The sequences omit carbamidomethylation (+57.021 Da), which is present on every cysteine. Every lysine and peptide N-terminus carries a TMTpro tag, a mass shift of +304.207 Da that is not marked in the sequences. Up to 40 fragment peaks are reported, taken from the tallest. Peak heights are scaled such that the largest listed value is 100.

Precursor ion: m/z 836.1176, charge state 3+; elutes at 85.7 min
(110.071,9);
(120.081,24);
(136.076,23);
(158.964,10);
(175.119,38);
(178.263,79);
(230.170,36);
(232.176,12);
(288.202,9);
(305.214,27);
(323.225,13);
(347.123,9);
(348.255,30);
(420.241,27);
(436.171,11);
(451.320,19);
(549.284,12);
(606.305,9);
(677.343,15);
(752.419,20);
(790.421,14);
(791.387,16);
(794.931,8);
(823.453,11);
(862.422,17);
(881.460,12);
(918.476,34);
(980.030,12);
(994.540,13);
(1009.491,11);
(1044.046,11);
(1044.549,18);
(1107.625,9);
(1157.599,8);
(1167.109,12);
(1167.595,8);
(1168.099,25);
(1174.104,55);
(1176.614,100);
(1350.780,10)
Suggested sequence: DEGANAFFKGAW(+15.99)SNVLR
How sure: moderate, 70%
Close rivals: none of these (very weak, 30%)
Measured neutral mass: 2505.331 Da
Peaks accounted for:
(110.071,9) unassigned;
(120.081,24) immonium F;
(136.076,23) unassigned;
(158.964,10) unassigned;
(175.119,38) y(1);
(178.263,79) unassigned;
(230.170,36) unassigned;
(232.176,12) unassigned;
(288.202,9) y(2);
(305.214,27) cleaved tag;
(323.225,13) unassigned;
(347.123,9) unassigned;
(348.255,30) unassigned;
(420.241,27) b(1);
(436.171,11) unassigned;
(451.320,19) unassigned;
(549.284,12) b(2);
(606.305,9) b(3);
(677.343,15) b(4);
(752.419,20) unassigned;
(790.421,14) y(6);
(791.387,16) b(5);
(794.931,8) b(9)²⁺;
(823.453,11) unassigned;
(862.422,17) b(6);
(881.460,12) unassigned;
(918.476,34) y(8);
(980.030,12) unassigned;
(994.540,13) unassigned;
(1009.491,11) b(7);
(1044.046,11) y(16)²⁺;
(1044.549,18) y(16)²⁺ M+1;
(1107.625,9) unassigned;
(1157.599,8) b(16)-H2O²⁺;
(1167.109,12) unassigned;
(1167.595,8) unassigned;
(1168.099,25) unassigned;
(1174.104,55) unassigned;
(1176.614,100) unassigned;
(1350.780,10) y(9)

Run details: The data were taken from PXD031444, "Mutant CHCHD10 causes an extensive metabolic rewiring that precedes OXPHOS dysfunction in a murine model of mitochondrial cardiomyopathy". The analysed material came from Mus musculus. Conditions of this sample: material: heart. Protease for the digest: trypsin. Setup: Orbitrap Fusion Lumos, HCD.